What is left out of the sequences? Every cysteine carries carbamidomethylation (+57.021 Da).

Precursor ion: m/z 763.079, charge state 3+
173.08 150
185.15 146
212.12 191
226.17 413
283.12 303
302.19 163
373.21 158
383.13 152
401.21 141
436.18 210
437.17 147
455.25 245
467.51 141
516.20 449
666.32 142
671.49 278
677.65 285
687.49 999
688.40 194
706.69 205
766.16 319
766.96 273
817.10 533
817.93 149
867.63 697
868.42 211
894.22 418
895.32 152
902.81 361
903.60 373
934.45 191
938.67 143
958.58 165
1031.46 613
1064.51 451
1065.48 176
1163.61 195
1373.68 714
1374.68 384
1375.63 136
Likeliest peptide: VTGPQATTGTPLVTMR(+10.01)PASQAGK(+8.01) (99%)
Modifications: a heavy SILAC label on R16 and a heavy SILAC label on K23
Monoisotopic mass: 2286.2121 Da
Matched intensity: 52%
Measured neutral mass: 2286.215 Da
Peak identities: 212.12 (y2) | 283.12 (y3) | 666.32 (y7) | 1064.51 (y10) | 1163.61 (y11) | 1373.68 (y13) | 687.49 (y13 2+) | 766.16 (y15 2+) | 817.10 (y16 2+) | 867.63 (y17 2+) | 902.81 (y18 2+) | 677.65 (y20 3+) | 173.08 (a2) | 455.25 (a5) | 1065.48 (y10 isotope) | 1374.68 (y13 isotope)

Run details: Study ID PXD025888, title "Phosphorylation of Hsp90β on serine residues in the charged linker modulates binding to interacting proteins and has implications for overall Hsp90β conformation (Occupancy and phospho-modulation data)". Species of origin: Homo sapiens. Instrument = Orbitrap Fusion. Fragments were measured at unit resolution, so match them within 0.5 m/z.